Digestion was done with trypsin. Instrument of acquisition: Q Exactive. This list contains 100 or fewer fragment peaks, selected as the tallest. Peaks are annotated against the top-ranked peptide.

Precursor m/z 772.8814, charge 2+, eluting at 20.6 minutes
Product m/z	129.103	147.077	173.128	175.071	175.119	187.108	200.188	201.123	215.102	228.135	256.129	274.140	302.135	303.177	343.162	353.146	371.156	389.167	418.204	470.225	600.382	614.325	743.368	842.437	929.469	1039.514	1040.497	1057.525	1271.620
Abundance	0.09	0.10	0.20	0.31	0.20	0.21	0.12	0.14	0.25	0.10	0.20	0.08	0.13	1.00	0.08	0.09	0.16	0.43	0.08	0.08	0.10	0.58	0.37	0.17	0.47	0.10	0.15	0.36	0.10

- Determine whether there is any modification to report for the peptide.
  Negative.

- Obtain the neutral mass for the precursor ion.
  Multiplying (m/z − 1.00728) by 2 gives a neutral mass of 1543.748 Da.

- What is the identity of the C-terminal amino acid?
  Arginine, R.

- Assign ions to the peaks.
  y1 +R at 175.119, y2 +Q at 303.177, y3 +D at 418.204, y5 +PV at 614.325, y6 +E at 743.368, y7 +V at 842.437, y8 +S at 929.469, y9 +Q at 1057.525, y11 +DV at 1271.620, b2 +SS at 175.071, b3 +V at 274.140, b4 +D at 389.167, y9-H2O at 1039.514, y9-NH3 at 1040.497, b3-H2O at 256.129, b4-H2O at 371.156, b5-H2O at 470.225, a2 at 147.077, internal SV at 187.108, internal VD at 215.102, internal VQ at 228.135, internal SVD at 302.135, internal DVQ at 343.162

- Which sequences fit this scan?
  SSVDVQSVEPVDQR
Match confidence: very high